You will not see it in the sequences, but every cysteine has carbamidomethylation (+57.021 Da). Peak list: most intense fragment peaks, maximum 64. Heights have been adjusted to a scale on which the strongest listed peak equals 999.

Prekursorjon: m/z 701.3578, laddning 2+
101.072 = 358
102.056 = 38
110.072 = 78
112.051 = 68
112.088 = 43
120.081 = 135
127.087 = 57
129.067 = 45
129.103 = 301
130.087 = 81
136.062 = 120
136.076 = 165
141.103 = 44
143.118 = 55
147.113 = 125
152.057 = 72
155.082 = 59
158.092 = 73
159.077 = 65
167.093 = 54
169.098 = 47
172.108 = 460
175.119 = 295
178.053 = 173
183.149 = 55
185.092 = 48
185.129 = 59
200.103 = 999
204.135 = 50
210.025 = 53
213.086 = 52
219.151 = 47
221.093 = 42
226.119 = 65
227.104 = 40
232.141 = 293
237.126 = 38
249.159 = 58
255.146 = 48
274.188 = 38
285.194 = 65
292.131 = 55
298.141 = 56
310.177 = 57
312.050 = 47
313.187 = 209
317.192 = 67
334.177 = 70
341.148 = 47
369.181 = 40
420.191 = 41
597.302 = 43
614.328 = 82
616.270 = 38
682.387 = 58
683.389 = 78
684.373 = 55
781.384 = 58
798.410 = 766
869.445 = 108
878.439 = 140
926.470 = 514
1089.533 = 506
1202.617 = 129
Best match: GAAIYGAPSPAEAAR
ID confidence: secure
Molecular formula: C61H96N18O20 | Mass error: -2.7 ppm | Bond coverage: 9 of 14 | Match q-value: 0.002 | Peptide ends: one end was not made by the enzyme
Fragment annotation: y1 = 175.119, y3 = 317.192, y6 = 614.328, y8 = 798.410, y9 = 869.445, y10 = 926.470, y11 = 1089.533, y12 = 1202.617, b2 = 129.067, b3 = 200.103, b4 = 313.187, y1-NH3 = 158.092, y6-NH3 = 597.302, y8-NH3 = 781.384, a2 = 101.072, a3 = 172.108, a4 = 285.194, int AP-CO = 141.103, int AP = 169.098, int PS = 185.092, int AI = 185.129, int YG = 221.093, int GAP = 226.119, int YGA = 292.131, int PAE = 298.141, int IYG = 334.177, E immonium = 102.056, R-NH3 immonium = 112.088, Y immonium = 136.076

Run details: The sample derives from Methylomonas sp. Conditions of this sample: strain: DH-1; material: cells; medium: nitrate mineral salts medium with 20% methane. The peptides result from digestion with trypsin. How were the spectra acquired? On Q Exactive Plus, using HCD.